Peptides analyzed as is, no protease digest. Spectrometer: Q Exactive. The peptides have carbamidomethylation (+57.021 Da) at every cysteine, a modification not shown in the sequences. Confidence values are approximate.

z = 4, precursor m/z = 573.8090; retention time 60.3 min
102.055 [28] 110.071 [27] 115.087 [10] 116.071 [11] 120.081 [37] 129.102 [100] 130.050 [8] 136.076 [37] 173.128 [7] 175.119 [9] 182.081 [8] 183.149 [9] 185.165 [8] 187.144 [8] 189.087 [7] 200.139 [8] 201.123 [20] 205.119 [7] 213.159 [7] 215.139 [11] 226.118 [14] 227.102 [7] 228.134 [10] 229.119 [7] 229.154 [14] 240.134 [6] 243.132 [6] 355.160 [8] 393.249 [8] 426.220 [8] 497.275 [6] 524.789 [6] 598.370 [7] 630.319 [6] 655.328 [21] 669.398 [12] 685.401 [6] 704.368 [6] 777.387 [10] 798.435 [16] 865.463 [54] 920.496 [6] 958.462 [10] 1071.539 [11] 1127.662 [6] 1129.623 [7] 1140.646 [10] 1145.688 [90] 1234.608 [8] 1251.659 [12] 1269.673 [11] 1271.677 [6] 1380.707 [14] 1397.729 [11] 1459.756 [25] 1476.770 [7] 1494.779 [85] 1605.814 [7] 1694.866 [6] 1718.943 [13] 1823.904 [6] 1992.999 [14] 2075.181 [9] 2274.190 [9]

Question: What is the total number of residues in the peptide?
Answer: 20 residues.

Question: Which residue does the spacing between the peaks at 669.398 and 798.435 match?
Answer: Taking the difference yields 129.037, in agreement with glutamate (E), residue mass 129.043.

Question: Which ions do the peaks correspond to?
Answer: y1 +R at 175.119, y3 +HN at 426.220, y6 +GTA at 655.328, y8 +PI at 865.463, y11 +EFK at 1269.673, y12 +Q at 1397.729, y13 +P at 1494.779, y15 +AE at 1694.866, y16 +E at 1823.904, b6 at 669.398, b7 +E at 798.435, y11-H2O at 1251.659, y12-NH3 at 1380.707, y13-H2O at 1476.770, y14-H2O at 1605.814, internal-EPQ at 355.160, imm E at 102.055, imm H at 110.071, imm F at 120.081

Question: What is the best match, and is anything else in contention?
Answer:
1) KINLEAEPQEFKPIGTAHNR [almost certain, 99%]

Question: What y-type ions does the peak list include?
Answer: y1, y3, y6, y8, y11, y12, y13, y15 and y16.

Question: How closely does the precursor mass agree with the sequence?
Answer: Error in ppm: +2.0 (calculated m/z 573.8078).